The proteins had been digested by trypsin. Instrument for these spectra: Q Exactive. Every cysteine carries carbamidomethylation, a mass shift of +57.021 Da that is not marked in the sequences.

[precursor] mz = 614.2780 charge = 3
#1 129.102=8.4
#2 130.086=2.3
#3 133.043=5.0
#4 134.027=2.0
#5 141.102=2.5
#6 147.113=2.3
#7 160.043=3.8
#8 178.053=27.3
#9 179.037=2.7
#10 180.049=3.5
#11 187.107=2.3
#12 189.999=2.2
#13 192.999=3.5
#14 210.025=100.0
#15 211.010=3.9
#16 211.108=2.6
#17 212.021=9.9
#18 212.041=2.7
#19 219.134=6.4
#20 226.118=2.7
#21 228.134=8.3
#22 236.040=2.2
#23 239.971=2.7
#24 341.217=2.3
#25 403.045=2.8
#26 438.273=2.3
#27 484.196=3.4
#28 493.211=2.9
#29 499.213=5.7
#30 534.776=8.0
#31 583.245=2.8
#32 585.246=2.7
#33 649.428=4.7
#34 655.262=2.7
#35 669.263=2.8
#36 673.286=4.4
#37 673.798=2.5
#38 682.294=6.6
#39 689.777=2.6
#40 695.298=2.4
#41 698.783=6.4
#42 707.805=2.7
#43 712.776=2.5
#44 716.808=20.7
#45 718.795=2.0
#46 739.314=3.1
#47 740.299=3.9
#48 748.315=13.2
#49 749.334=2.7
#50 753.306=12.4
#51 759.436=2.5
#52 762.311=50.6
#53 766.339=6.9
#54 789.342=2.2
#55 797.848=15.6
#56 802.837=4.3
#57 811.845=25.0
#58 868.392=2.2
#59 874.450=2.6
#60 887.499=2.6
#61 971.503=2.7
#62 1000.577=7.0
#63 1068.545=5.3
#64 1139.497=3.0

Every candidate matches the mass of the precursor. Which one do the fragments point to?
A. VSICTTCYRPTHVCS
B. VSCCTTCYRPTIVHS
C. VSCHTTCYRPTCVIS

(C)

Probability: 0.99
Ion assignments: 219.134 (y2); 187.107 (b2); 484.196 (b4); 585.246 (b5); 583.245 (b9(2+)); 682.294 (b11(2+)); 762.311 (b12(2+)); 811.845 (b13(2+)); 868.392 (b14(2+)); 673.286 (b11-18(2+)); 753.306 (b12-18(2+)); 802.837 (b13-18(2+)); 133.043 (C(cam) immonium)